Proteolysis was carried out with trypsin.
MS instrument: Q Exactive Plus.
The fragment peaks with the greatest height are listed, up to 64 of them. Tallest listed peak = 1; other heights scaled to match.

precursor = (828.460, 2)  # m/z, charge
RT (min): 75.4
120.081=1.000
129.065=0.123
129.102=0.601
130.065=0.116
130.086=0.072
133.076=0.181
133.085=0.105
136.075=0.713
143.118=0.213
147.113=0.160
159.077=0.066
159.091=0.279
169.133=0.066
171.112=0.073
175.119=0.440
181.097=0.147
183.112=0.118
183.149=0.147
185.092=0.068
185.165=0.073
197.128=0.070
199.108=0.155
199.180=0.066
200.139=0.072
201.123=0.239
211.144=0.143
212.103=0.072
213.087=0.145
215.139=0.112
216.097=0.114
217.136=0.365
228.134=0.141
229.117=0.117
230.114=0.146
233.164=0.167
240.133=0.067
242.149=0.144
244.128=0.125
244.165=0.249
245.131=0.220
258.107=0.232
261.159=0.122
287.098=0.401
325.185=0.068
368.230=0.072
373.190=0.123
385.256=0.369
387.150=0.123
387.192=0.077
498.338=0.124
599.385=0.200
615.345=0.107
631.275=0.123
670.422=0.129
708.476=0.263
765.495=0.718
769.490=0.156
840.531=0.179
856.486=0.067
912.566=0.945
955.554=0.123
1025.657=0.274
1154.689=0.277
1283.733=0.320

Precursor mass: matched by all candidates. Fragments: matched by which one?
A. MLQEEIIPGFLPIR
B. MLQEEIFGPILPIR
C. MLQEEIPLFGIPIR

(B)
b and y ions matched to peaks: 10 for A, 12 for B and 10 for C.

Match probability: 99%
Fragment ions: 120.08: F immonium; 175.12: y1; 183.15: int. PI-CO; 211.14: int. PI; 217.14: a2; 230.11: int. QE-CO; 233.16: int. IF-CO; 242.15: int. LQ; 245.13: b2; 258.11: int. QE; 261.16: int. IF; 368.23: y3-NH3; 373.19: b3; 385.26: y3; 387.15: int. QEE; 498.34: y4; 631.28: b5; 708.48: y6; 765.50: y7; 912.57: y8; 1025.66: y9; 1154.69: y10; 1283.73: y11